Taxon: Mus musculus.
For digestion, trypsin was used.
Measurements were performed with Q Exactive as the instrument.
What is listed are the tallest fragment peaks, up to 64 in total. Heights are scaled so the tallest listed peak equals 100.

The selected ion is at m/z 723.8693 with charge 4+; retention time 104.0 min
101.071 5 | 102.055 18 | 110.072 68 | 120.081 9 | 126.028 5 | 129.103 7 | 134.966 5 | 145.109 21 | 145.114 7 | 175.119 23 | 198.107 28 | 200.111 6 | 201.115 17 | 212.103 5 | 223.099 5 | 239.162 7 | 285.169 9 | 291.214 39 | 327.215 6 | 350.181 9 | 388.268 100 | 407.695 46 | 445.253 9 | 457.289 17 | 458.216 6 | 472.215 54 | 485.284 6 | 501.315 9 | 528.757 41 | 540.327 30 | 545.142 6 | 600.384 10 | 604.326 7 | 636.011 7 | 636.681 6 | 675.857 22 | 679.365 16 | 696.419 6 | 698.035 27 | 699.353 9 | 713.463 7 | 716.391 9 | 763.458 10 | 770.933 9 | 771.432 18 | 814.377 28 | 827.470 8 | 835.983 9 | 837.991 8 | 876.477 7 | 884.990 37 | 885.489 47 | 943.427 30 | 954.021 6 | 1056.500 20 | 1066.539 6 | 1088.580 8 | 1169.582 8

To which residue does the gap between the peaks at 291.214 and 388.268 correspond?
The observed gap, 97.054, agrees with the residue mass of proline (P), 97.053.

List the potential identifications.
* [iTRAQ4plex]-RPGEDDELLVK[iTRAQ4plex]LDHEGVM[Oxidation]S[Phospho]PK[iTRAQ4plex] [0.99]

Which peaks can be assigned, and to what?
* 291.214 = y1
* 388.268 = y2
* 699.353 = b5
* 350.181 = b5^2
* 814.377 = b6
* 407.695 = b6^2
* 943.427 = b7
* 472.215 = b7^2
* 1056.500 = b8
* 528.757 = b8^2
* 1169.582 = b9
* 770.933 = b11^2
* 827.470 = b12^2
* 884.990 = b13^2
* 636.011 = b14^3
* 698.035 = b16^3
* 457.289 = y3-98
* 604.326 = y4-98
* 876.477 = b13-17^2
* 501.315 = int(K[iTRAQ4plex]LD)
* 600.384 = int(VK[iTRAQ4plex]LD)
* 102.055 = E immonium
* 110.072 = H immonium
* 145.109 = whole tag
* 885.489 = b13^2+i

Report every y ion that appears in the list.
y1 and y2.

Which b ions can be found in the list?
b5, b6, b7, b8, b9, b11, b12, b13, b14 and b16.

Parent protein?
Trinucleotide repeat-containing gene 18 protein (Tnrc18, Q80WC3), residues 2385 to 2405.

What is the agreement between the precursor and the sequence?
The calculated m/z equals 723.8689; accordingly, the error equals +0.5 ppm.